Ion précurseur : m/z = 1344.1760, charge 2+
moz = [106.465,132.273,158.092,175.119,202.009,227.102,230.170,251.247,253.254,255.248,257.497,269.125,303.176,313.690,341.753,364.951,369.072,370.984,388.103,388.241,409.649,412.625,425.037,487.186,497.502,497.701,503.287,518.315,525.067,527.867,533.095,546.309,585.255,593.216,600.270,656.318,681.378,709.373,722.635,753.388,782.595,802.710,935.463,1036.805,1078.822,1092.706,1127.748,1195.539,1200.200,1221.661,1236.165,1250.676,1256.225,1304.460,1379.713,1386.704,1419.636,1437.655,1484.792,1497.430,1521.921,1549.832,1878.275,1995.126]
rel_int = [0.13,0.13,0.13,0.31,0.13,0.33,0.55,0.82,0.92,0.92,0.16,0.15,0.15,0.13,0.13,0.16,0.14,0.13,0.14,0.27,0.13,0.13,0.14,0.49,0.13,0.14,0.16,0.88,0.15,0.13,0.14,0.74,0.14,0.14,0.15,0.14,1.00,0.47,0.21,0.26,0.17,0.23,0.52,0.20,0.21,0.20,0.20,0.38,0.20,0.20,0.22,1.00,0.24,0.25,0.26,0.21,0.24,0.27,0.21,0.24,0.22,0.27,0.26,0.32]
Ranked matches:
  (tmt)-GTGTYPEMEIEPSSLLSLSYQR - 0.90
Cleavages seen: 10 of 21
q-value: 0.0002
Source protein: Vitellogenin (MGAL_10B083961, A0A8B6F3S5)
Protein positions: 1277-1298
Taxon: Mytilus galloprovincialis
Observed mass: 2686.337 Da
Assigned peaks:
y1-NH3 158.092
y1 175.119
cleaved tag 230.170
y2 303.176
b2 388.241
int. PEME 487.186
a4 518.315
b4 546.309
int. PEMEI 600.270
a5 681.378
b5 709.373
y6 753.388
b7 935.463
b9 1195.539
y11 1250.676
y12 1379.713
b11 1437.655

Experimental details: The biological material was derived from Mytilus galloprovincialis. Proteins were proteolysed with trypsin. Source instrument: LTQ Orbitrap Elite.